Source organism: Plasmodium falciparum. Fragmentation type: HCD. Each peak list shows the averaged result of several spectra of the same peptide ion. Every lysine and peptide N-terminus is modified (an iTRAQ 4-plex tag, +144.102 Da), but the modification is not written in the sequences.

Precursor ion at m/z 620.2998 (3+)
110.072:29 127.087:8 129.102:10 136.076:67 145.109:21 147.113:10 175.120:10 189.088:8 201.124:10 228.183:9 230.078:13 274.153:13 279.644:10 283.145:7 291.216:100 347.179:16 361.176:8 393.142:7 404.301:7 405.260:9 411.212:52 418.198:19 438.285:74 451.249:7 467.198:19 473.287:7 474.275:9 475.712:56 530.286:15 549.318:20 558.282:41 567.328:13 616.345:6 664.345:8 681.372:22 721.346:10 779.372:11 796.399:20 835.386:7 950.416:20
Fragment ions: imm. H at 110.072, imm. Y at 136.076, tag ion at 145.109, internal ND at 230.078, b1 at 274.153, b3^2+ at 279.644, y1 at 291.216, b4^2+ at 361.176, internal YND at 393.142, b2 at 411.212, b5^2+ at 418.198, y2 at 438.285, b6-NH3^2+ at 467.198, b6^2+ at 475.712, a3 at 530.286, y3-H2O at 549.318, b3 at 558.282, y3 at 567.328, y4-NH3 at 664.345, y4 at 681.372, b4 at 721.346, y5-NH3 at 779.372, y5 at 796.399, b5 at 835.386, b6 at 950.416
Possible peptides:
1. EHFYNDLDNEFK, probability 99%
Elemental formula: C79[13C]6H119N19[15N]2O26 | Cleavages seen: 11 of 11 | Residues whose order the peaks leave open: none